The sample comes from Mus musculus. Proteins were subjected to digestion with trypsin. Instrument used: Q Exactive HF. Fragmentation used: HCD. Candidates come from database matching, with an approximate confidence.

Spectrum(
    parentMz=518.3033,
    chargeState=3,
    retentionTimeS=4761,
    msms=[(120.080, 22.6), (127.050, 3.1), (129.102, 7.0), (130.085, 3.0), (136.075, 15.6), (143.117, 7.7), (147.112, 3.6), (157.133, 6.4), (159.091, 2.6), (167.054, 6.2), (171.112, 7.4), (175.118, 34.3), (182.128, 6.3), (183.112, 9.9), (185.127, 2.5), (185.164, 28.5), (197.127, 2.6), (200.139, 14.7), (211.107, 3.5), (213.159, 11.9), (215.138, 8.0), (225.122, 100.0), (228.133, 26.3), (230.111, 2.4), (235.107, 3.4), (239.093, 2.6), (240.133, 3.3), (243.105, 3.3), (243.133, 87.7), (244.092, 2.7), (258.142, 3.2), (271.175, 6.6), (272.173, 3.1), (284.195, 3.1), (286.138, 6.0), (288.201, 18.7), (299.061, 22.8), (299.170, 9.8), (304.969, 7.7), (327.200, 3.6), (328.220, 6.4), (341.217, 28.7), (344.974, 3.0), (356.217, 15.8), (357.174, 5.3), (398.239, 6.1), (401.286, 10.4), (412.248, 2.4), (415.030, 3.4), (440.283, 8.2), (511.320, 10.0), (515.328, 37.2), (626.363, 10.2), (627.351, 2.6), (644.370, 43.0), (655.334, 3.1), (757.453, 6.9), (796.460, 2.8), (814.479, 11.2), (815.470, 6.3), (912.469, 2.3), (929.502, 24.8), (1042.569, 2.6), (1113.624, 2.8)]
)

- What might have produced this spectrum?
  IVQVALN[+0.9840]GLENILR - near certain

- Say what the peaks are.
  y(1) = 175.118; y(2) = 288.201; y(3) = 401.286; y(4) = 515.328; y(5) = 644.370; y(6) = 757.453; y(7) = 814.479; y(8) = 929.502; y(10) = 1113.624; b(2) = 213.159; b(3) = 341.217; b(4) = 440.283; b(5) = 511.320; b(8) = 796.460; y(2)-NH3 = 271.175; y(5)-H2O = 626.363; y(5)-NH3 = 627.351; y(8)-NH3 = 912.469; a(2) = 185.164; int(VAL) = 284.195; int(LN[+0.9840]G) = 286.138; int(QVA) = 299.170; int(VQV) = 327.200; int(LEN) = 357.174; int(VQVA) = 398.239

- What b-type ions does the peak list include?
  b2, b3, b4, b5 and b8.

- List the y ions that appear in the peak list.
  y1, y2, y3, y4, y5, y6, y7, y8 and y10.

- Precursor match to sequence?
  The calculated value is m/z 518.3068, and the resulting error is -6.7 ppm.